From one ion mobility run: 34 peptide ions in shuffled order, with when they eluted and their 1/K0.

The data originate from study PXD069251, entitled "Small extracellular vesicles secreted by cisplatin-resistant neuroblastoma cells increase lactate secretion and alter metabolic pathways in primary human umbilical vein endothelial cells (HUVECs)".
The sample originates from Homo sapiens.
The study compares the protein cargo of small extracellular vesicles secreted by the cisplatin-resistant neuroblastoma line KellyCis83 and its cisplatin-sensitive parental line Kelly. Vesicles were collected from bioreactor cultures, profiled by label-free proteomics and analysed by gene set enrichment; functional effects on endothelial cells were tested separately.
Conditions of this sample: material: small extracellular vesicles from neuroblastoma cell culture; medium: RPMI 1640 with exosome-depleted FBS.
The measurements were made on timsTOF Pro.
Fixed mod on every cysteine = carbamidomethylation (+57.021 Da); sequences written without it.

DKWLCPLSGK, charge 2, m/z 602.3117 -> 1/K0 0.903, RT 26.0 min
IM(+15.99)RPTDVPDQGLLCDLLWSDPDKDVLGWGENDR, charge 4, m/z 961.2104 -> 1/K0 1.133, RT 54.7 min
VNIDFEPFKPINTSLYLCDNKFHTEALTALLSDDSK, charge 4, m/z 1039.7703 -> 1/K0 1.139, RT 52.7 min
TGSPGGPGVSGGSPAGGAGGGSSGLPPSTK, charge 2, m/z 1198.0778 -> 1/K0 1.189, RT 19.5 min
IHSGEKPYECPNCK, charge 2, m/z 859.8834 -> 1/K0 1.048, RT 9.3 min
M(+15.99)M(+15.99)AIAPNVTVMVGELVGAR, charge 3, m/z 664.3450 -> 1/K0 1.007, RT 53.1 min
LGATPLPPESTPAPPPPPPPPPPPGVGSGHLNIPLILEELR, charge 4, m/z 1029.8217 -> 1/K0 1.241, RT 55.4 min
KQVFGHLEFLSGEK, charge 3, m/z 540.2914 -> 1/K0 0.877, RT 28.0 min
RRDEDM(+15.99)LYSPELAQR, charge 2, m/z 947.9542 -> 1/K0 1.102, RT 18.9 min
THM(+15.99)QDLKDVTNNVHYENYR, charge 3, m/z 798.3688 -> 1/K0 1.018, RT 19.2 min
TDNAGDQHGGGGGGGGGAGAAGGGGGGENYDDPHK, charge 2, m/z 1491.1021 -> 1/K0 1.237, RT 9.5 min
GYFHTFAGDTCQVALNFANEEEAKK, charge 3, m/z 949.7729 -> 1/K0 1.118, RT 37.5 min
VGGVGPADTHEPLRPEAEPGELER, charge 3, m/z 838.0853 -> 1/K0 1.022, RT 23.7 min
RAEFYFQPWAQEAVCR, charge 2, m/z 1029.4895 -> 1/K0 1.159, RT 38.7 min
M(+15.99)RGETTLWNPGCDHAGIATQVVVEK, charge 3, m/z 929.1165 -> 1/K0 1.011, RT 30.5 min
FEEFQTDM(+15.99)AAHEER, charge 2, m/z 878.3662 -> 1/K0 1.084, RT 14.3 min
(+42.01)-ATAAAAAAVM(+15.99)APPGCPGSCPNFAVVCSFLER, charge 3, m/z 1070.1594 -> 1/K0 1.139, RT 56.9 min
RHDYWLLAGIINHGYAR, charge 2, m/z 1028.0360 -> 1/K0 1.248, RT 37.9 min
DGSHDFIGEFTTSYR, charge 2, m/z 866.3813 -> 1/K0 1.051, RT 35.8 min
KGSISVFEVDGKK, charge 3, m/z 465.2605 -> 1/K0 0.772, RT 17.1 min
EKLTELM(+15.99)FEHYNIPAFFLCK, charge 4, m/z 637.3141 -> 1/K0 0.887, RT 47.7 min
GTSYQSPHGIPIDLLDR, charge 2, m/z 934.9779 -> 1/K0 1.141, RT 36.7 min
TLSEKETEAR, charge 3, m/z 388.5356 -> 1/K0 0.711, RT 7.8 min
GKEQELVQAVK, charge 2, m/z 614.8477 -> 1/K0 0.913, RT 15.6 min
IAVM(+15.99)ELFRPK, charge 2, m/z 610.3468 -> 1/K0 0.950, RT 28.1 min
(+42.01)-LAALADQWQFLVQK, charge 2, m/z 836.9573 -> 1/K0 1.115, RT 56.8 min
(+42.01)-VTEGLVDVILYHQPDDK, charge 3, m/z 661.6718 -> 1/K0 0.844, RT 49.7 min
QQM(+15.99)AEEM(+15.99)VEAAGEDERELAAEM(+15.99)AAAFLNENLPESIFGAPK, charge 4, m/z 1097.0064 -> 1/K0 1.237, RT 56.4 min
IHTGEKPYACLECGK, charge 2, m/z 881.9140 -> 1/K0 1.078, RT 13.7 min
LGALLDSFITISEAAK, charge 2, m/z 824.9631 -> 1/K0 1.080, RT 54.5 min
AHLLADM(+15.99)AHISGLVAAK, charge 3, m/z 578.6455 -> 1/K0 0.924, RT 26.0 min
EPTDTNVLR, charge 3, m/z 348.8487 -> 1/K0 0.712, RT 16.0 min
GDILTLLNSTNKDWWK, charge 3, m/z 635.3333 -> 1/K0 0.884, RT 50.0 min
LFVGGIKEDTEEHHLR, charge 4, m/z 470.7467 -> 1/K0 0.766, RT 18.6 min